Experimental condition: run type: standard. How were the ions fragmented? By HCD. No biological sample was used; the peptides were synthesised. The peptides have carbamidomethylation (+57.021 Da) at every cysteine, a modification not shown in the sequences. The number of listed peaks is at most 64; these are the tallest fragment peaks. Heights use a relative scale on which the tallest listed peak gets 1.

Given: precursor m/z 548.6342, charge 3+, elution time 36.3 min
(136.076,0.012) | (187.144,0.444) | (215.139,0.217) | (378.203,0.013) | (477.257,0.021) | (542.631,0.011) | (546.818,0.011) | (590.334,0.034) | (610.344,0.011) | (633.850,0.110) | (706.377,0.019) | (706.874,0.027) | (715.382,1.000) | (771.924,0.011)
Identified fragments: immonium Y (136.08), a2 (187.14), b2 (215.14), b3 (378.20), y12³⁺ (477.26), p-H2O³⁺ (542.63), y9²⁺ (546.82), y10²⁺ (590.33), y5 (610.34), y11²⁺ (633.85), y12-H2O²⁺ (706.38), y12-NH3²⁺ (706.87), y12²⁺ (715.38), y13²⁺ (771.92)
Sequences that fit: {"TIYSSLQLQALNHR": "90%"}
Elemental formula: C72H118N22O22 | Calculated mass: 1642.8791 Da | Precursor error: +1.0 ppm | Intensity explained: 100% | Precursor neutral mass: 1642.881 Da | Residues whose order the peaks leave open: L6-Q9, A10-R14